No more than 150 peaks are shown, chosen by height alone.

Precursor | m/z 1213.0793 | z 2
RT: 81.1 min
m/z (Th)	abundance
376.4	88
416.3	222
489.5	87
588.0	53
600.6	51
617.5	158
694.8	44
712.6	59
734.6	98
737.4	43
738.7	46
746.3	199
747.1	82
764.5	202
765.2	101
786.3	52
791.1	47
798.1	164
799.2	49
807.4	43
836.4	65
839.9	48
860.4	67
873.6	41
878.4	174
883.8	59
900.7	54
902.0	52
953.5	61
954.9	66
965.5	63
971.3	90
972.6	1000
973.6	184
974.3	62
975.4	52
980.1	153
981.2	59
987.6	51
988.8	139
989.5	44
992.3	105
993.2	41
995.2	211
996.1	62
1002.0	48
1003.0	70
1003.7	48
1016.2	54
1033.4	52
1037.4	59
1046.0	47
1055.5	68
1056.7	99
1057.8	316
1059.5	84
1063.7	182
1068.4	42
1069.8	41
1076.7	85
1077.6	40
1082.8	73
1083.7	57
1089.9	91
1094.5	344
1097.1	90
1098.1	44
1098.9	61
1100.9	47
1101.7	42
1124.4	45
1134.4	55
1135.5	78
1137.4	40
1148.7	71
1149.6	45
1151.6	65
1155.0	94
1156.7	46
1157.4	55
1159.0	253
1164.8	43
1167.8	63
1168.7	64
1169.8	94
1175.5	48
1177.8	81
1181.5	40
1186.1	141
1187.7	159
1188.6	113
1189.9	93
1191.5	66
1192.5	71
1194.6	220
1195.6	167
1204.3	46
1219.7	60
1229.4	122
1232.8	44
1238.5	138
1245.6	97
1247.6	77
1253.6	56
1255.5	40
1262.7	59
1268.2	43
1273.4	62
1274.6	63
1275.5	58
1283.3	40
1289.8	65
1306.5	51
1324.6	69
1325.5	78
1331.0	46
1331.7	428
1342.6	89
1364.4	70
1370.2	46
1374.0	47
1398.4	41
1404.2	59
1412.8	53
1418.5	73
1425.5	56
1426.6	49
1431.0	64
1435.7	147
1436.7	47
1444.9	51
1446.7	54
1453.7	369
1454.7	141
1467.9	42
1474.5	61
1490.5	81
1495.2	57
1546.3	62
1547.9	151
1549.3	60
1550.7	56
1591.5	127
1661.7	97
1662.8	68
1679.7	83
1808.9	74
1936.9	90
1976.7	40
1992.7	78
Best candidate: (+229.16)-ADSC(+57.02)TNSEGSSQPEEQLK(+229.16) (99%)
Modified residues: a TMT 6/10/11-plex tag on the N-terminus, carbamidomethylation on C4 and a TMT 6/10/11-plex tag on K18; Calculated monoisotopic mass: 2424.1480 Da; Mass error: -1.6 ppm; Cleavages seen: 14 of 17; Source protein: Transcription factor 20 (TCF20, Q9UGU0); Organism: Homo sapiens; Neutral mass: 2424.144 Da; Order not fixed by the main ion series: A1-D2, S3-T5
What each peak is:
mz,ion
376.4,y1
416.3,b2
489.5,y2
617.5,y3
746.3,b5-H2O
747.1,b5-H2O 13C
764.5,b5
860.4,b6-H2O
878.4,b6
965.5,b7
972.6,y6
973.6,y6 13C
1094.5,b8
1134.4,b9-NH3
1151.6,b9
1187.7,y8
1188.6,y8 13C
1238.5,b10
1274.6,y9
1275.5,y9 13C
1325.5,b11
1331.7,y10
1435.7,b12-H2O
1453.7,b12
1454.7,b12 13C
1547.9,y12
1550.7,b13
1661.7,b14-H2O or y13
1679.7,b14
1808.9,b15
1936.9,b16

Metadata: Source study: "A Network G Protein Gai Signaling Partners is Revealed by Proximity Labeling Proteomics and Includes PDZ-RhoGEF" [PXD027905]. The sample originates from Homo sapiens. Enzyme: trypsin. Instrument used: Orbitrap Fusion. Fragmentation used: CID. Low-resolution MS/MS; allow 0.5 m/z on fragment masses.